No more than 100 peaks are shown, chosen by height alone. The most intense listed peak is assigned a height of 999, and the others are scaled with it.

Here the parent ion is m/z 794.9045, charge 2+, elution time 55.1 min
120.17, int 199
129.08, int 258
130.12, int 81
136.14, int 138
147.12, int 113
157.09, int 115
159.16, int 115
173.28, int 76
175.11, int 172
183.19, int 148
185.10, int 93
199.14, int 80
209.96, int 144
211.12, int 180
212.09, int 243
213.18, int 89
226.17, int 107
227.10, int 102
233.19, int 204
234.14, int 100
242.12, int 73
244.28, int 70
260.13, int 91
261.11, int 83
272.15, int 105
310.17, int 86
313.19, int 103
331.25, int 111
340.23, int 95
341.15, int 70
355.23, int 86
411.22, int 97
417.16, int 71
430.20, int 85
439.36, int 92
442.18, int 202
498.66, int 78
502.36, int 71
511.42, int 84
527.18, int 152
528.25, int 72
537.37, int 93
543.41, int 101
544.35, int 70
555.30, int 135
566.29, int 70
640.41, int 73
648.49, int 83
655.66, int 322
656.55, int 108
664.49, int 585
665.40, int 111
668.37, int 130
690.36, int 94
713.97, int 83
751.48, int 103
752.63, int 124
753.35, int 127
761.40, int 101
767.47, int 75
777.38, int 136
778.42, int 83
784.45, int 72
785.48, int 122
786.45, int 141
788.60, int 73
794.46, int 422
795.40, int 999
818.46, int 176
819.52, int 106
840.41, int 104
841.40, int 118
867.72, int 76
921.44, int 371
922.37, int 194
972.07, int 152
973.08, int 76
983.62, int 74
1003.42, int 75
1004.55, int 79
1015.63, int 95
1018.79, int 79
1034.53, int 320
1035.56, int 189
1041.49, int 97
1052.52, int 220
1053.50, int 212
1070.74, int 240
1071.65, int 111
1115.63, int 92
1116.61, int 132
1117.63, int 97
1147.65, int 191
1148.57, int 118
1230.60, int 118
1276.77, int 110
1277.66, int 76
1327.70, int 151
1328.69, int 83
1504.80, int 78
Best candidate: SPQELLCGASLISDR
Confidence in the match: very high, 99%
Other possibilities: none found
Mods: none | Formula: C66H113N19O24S | Calculated mass: 1587.7927 Da | Mass error: +1.1 ppm | Bond coverage: 10 of 14 | Residues the ladder does not order: S10-D14
Marked peaks:
157.09: a2 or y1-H2O
175.11: y1
185.10: b2
272.15: y2-H2O
313.19: b3
442.18: b4
527.18: a5
555.30: b5
640.41: a6
668.37: b6
690.36: y6
751.48: y14^2
753.35: b7-H2O
761.40: y7
818.46: y8
819.52: y8+i
921.44: y9
922.37: y9+i
1034.53: y10
1035.56: y10+i
1147.65: y11
1148.57: y11+i
1276.77: y12
1277.66: y12+i

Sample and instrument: Biological source: Homo sapiens. The study asks whether pregnancy-related proteins in cerebrospinal fluid are associated with preeclampsia. CSF collected at spinal anesthesia from preeclamptic women, normotensive pregnant women and non-pregnant women was compared by label-free proteomics. The peptides result from digestion with trypsin. Instrument: Orbitrap Fusion Lumos, HCD. MS2 resolution: low (0.5 m/z tolerance).